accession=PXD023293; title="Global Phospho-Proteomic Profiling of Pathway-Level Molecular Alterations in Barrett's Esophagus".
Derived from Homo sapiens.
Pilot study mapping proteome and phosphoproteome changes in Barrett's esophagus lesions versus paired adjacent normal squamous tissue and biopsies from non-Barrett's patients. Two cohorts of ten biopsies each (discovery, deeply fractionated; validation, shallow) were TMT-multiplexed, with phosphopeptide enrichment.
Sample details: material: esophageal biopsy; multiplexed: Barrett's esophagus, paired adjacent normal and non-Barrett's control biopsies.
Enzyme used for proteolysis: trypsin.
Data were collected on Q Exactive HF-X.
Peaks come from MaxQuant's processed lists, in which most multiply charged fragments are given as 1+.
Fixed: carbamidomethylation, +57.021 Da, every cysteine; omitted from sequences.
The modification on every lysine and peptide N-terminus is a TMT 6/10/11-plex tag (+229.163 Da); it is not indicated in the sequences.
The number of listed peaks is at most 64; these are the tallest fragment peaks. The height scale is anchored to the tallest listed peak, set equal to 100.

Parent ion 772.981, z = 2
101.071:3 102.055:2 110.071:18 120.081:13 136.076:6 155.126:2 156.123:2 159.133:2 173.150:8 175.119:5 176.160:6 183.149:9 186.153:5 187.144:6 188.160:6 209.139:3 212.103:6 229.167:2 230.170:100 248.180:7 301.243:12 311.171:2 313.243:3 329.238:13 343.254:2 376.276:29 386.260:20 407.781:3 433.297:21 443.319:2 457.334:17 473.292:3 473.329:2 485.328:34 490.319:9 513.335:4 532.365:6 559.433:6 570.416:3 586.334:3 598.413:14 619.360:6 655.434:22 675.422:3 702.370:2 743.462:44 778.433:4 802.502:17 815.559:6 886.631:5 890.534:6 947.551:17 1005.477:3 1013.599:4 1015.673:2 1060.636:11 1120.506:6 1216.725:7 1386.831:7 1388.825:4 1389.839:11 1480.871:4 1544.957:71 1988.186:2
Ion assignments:
376.276,y1
433.297,y2
532.365,y3
743.462,y5
890.534,y6
947.551,y7
1060.636,y8
1216.725,y10
329.238,b1
386.260,b2
485.328,b3
598.413,b4
655.434,b5
802.502,b6
1013.599,b8
301.243,a1
457.334,a3
570.416,a4
1544.957,precursor
212.103,internal PN
311.171,internal PNV
120.081,immonium F
230.170,tag ion
Top hit: VGVIGFPNVGK, near certain
Elemental formula: C67[13C]8H123N15[15N]2O17 | Theoretical neutral mass: 1543.9492 Da | Backbone bonds with an ion: 9 of 10 | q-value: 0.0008 | Organism: Homo sapiens | Measured neutral mass: 1543.947 Da